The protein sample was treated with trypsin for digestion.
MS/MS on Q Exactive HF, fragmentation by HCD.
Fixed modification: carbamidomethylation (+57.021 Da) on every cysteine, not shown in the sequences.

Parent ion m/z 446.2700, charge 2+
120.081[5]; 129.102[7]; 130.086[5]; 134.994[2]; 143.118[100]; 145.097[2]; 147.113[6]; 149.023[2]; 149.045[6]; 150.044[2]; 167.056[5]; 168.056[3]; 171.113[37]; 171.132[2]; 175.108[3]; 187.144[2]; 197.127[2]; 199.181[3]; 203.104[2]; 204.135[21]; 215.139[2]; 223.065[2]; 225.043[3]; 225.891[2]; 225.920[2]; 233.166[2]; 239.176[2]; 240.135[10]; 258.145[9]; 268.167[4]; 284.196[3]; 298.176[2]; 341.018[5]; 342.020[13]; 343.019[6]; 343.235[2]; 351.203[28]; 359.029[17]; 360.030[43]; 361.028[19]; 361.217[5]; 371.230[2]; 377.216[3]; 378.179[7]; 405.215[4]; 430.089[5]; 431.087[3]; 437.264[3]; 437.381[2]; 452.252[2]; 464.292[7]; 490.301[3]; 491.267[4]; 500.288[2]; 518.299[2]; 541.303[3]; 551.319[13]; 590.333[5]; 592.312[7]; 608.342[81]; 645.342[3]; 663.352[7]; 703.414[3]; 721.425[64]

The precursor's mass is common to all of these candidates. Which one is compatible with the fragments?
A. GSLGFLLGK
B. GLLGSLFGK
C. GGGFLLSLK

B.

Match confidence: confident
Peak assignments: 147.11 y1+ +K; 204.14 y2+ +G; 351.20 y3+ +F; 464.29 y4+ +L; 551.32 y5+ +S; 608.34 y6+ +G; 721.43 y7+ +L; 361.22 y7++; 171.11 b2+ +GL; 284.20 b3+ +L; 129.10 y1-H2O+; 130.09 y1-NH3+; 590.33 y6-H2O+; 703.41 y7-H2O+; 143.12 a2+; 437.26 precursor-H2O++; 240.14 LGS-H2O internal; 258.15 LGS internal; 371.23 LLGS internal; 405.22 GSLF internal; 120.08 imm F
Likely co-fragmented peptide: TTLTAAIATICAK, charge 3, m/z 445.58; its peaks: 203.10 b2+; 378.18 y3+; 491.27 y4+; 592.31 y5+; 663.35 y6+